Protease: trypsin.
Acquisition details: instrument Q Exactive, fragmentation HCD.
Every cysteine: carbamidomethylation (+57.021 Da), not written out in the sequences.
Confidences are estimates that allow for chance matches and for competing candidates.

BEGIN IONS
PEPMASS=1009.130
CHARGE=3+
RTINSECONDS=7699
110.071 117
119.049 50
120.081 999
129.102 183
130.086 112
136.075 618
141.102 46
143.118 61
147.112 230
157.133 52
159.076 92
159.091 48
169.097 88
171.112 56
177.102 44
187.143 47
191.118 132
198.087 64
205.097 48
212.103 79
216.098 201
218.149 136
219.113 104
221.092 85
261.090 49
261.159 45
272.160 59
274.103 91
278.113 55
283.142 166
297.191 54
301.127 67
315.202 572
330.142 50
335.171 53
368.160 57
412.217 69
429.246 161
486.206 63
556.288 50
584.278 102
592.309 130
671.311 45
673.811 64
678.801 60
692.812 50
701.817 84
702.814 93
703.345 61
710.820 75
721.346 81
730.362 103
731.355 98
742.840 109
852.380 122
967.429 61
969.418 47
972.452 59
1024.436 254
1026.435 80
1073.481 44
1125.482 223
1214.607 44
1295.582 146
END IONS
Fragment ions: {"y(1)+": 147.112, "y(2)+": 218.149, "y(3)+": 315.202, "y(4)+": 429.246, "y(5)+": 592.309, "y(6)+": 721.346, "y(7)+": 852.380, "y(8)+": 967.429, "y(9)+": 1024.436, "y(10)+": 1125.482, "y(12)+": 1295.582, "b(2)+": 219.113, "b(5)+": 584.278, "b(6)+": 731.355, "b(14)++": 710.820, "y(1)-H2O+": 129.102, "y(1)-NH3+": 130.086, "y(3)-H2O+": 297.191, "y(4)-NH3+": 412.217, "y(6)-H2O+": 703.345, "b(9)-H2O+": 972.452, "b(13)-NH3++": 673.811, "b(14)-H2O++": 701.817, "a(2)+": 191.118, "a(5)+": 556.288, "PA-CO internal": 141.102, "GL-CO internal": 143.118, "GT internal": 159.076, "PA internal": 169.097, "GL internal": 171.112, "FG-CO internal": 177.102, "TN-H2O internal": 198.087, "FG internal": 205.097, "NP internal": 212.103, "TN internal": 216.098, "YG internal": 221.092, "ME internal": 261.090, "GLT internal": 272.160, "TGD internal": 274.103, "YN internal": 278.113, "NPA internal": 283.142, "NTGG internal": 330.142, "GFY internal": 368.160, "imm. H": 110.071, "imm. F": 120.081, "imm. Y": 136.075}
Leading candidate: FAIDHFGTTTNTGGFYGLTGDMEYNPAK
Posterior probability: 99%
Modifications: none
Elemental formula: C136H193N33O44S
Calculated monoisotopic mass: 3024.3600 Da
Share of listed intensity explained: 86%
Measured neutral mass: 3024.368 Da